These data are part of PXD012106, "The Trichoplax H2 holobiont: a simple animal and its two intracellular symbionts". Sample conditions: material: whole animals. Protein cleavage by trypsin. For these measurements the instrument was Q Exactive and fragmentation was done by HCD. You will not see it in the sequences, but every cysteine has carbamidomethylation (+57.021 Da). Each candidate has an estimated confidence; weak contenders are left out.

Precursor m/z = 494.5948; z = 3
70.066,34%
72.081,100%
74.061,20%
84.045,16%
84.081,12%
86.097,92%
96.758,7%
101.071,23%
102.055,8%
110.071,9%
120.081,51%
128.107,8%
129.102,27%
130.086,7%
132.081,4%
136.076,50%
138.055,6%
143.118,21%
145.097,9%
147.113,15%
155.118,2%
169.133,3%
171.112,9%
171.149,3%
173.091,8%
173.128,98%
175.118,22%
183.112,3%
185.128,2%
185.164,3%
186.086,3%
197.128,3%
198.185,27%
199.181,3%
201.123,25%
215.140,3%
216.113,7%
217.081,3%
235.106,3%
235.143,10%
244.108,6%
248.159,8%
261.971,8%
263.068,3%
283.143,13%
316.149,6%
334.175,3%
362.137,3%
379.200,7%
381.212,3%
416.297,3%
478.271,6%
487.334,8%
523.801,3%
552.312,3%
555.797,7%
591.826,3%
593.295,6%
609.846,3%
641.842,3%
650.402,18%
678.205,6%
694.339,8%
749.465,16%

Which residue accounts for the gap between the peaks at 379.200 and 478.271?
The difference is 99.071, which corresponds to valine (V), residue mass 99.068.

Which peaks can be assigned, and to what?
72.081 -> immonium V | 136.076 -> immonium Y | 129.102 -> y1-H2O | 101.071 -> immonium Q | 74.061 -> y1++ | 84.045 -> immonium Q-NH3 | 147.113 -> y1 | 84.081 -> immonium K-NH3 | 235.143 -> a2 | 248.159 -> y2 | 694.339 -> y6 | 130.086 -> y1-NH3 | 379.200 -> y3 | 593.295 -> y5 | 478.271 -> y4 | 316.149 -> internal VTD | 334.175 -> b3

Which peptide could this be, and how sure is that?
  VYAVQGAVTDVMTK: 98%
Another precursor seems to contribute: TVTAM[+15.9949]DVVYALKR (3+, m/z 494.94): 175.118 -> y1 | 201.123 -> b2 | 416.297 -> y3 | 487.334 -> y4 | 650.402 -> y5 | 749.465 -> y6